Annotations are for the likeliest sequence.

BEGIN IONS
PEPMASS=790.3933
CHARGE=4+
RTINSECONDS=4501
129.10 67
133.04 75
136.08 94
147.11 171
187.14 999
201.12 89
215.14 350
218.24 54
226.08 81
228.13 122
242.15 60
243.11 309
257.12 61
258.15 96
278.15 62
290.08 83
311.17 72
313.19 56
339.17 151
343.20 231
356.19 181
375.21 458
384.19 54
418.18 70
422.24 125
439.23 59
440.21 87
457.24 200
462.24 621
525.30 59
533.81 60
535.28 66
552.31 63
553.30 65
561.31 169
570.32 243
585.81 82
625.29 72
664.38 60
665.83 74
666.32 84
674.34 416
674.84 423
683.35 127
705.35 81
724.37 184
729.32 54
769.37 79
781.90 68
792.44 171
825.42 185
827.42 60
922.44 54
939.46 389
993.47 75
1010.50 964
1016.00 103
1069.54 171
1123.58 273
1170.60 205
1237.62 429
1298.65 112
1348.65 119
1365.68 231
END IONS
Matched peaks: 129.10 y1-H2O, 133.04 imm. C(cam), 136.08 imm. Y, 147.11 y1, 201.12 y2-NH3, 258.15 b3, 418.18 b4, 422.24 y4, 664.38 y5, 705.35 y14-NH3++, 729.32 b7-H2O, 769.37 y15-NH3++, 792.44 y7, 827.42 y16++, 922.44 b17-NH3++, 1069.54 y10, 1170.60 y11, 1298.65 y13
Likeliest peptide: SGLC(+57.02)ETVASSK(+114.04)ASIVQQGATGGYGAK(+114.04)GFAK (confidence 35%); else anything else (confidence 65%)
Neutral mass: 3157.544 Da

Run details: Sample origin: Phaffia rhodozyma. Digestion was done with trypsin. Tandem mass spectra were obtained on Q Exactive HF-X by means of HCD fragmentation.